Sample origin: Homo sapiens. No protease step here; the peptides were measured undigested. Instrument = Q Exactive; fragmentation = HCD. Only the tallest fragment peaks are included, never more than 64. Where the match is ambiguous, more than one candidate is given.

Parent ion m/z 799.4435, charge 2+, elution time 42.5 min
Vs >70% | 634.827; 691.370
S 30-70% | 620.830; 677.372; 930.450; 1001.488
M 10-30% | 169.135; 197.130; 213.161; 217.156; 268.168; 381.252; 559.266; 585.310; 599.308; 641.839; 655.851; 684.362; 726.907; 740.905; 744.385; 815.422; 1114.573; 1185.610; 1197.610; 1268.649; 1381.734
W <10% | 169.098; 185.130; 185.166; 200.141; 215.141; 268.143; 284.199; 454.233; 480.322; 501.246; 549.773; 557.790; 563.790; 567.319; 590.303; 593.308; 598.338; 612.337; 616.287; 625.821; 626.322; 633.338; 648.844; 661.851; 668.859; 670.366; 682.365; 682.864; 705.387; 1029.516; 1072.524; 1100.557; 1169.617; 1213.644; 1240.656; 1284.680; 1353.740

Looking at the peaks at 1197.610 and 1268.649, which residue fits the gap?
Gap 71.039: alanine (A), residue mass 71.037.

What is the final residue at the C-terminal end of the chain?
The residue is valine (V).

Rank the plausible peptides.
(pyro)-QRYQGKADAPVALVV (0.99)

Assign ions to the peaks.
{"y2": 217.156, "b2": 268.143, "b4": 559.266, "b5": 616.287, "b6": 744.385, "b7": 815.422, "b8": 930.450, "b9": 1001.488, "b9++": 501.246, "b10++": 549.773, "b11": 1197.610, "b11++": 599.308, "b12": 1268.649, "b12++": 634.827, "b13": 1381.734, "b13++": 691.370, "b14++": 740.905, "b11-H2O++": 590.303, "b12-H2O++": 625.821, "b13-H2O++": 682.365, "a11": 1169.617, "a12": 1240.656, "a13": 1353.740, "internal AP": 169.098, "internal PV-CO": 169.135, "internal AL": 185.130, "internal LV-CO": 185.166, "internal PV": 197.130, "internal KA": 200.141, "internal LV": 213.161, "internal APV": 268.168, "internal VAL": 284.199, "internal PVAL": 381.252, "internal PVALV": 480.322, "b12-H2O++ isotope": 626.322, "b13-H2O++ isotope": 682.864}

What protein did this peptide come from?
Zinc phosphodiesterase ELAC protein 2 (ELAC2, Q9BQ52), residues 327 to 341.

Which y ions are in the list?
y2.